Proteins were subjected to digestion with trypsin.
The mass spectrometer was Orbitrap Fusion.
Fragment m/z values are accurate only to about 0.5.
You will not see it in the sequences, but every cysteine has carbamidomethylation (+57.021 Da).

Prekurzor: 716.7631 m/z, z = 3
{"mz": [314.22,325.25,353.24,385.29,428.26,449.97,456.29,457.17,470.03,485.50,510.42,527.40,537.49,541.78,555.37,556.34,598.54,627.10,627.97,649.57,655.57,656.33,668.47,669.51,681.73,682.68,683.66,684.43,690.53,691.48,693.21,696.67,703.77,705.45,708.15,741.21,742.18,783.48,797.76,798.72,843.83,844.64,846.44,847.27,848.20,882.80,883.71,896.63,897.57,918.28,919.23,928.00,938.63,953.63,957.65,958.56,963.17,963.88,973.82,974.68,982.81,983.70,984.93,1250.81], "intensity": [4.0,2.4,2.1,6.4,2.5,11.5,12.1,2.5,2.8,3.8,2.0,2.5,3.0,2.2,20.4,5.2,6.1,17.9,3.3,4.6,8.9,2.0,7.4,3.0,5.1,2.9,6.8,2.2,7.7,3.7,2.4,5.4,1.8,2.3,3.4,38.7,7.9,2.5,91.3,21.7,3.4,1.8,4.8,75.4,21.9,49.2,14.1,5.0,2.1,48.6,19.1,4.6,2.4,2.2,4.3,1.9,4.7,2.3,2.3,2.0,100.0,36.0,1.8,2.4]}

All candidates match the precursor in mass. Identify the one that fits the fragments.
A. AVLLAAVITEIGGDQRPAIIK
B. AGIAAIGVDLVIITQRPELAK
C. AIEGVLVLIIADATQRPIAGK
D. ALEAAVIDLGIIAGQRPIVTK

D
For the b and y ions, the match counts are 2 for A, 6 for B, 8 for C and 22 for D.

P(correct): 99%
Peak annotations:
mz,ion
449.97,y8++
598.54,y11++
627.10,y12++
683.66,y13++
741.21,y14++
797.76,y15++
847.27,y16++
882.80,y17++
918.28,y18++
982.81,y19++
655.57,y19+++
314.22,b3
385.29,b4
456.29,b5
555.37,b6
668.47,b7
783.48,b8
896.63,b9
953.63,b10
1250.81,b13
457.17,b5 iso1
556.34,b6 iso1
669.51,b7 iso1
897.57,b9 iso1